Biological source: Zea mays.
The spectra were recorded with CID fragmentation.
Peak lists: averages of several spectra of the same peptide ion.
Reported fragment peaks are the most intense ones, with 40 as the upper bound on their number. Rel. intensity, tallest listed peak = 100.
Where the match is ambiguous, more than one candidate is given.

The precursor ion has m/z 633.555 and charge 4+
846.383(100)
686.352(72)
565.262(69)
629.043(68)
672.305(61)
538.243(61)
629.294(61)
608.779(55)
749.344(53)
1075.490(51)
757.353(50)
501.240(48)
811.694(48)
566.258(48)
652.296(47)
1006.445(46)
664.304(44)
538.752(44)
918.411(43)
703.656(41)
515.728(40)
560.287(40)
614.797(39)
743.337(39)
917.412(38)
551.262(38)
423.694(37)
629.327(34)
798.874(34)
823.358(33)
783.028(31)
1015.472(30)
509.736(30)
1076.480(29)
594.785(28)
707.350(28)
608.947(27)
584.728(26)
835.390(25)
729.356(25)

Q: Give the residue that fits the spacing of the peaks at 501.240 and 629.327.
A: The gap is 128.087, which matches lysine (K), residue mass 128.095.

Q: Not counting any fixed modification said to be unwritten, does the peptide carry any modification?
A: Reportable modification: yes; carbamidomethylation on C17.

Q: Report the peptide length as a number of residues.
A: 22 amino acid residues.

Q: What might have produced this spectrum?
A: VSVHHFHGNNVDLGTAC(cam)GKYYR
Est. probability: 0.99

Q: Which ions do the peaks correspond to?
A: 423.694: y6(2+) | 501.240: y3 | 509.736: y8(2+) | 538.243: y9(2+) | 538.752: y9(2+) 13C | 560.287: b5 | 565.262: b10(2+) | 594.785: y10(2+) | 608.779: y21(4+) | 608.947: y16(3+) | 614.797: b11(2+) | 629.043: precursor-18(4+) | 629.294: precursor-17(4+) | 629.327: y4 | 652.296: y11(2+) | 672.305: b12(2+) | 686.352: y5 | 703.656: y18(3+) | 707.350: b6 | 749.344: y19(3+) | 757.353: b14(2+) | 798.874: b15-18(2+) | 835.390: y15-18(2+) | 846.383: y6 | 917.412: y7 | 918.411: y7 13C | 1015.472: b9 | 1075.490: y9 | 1076.480: y9 13C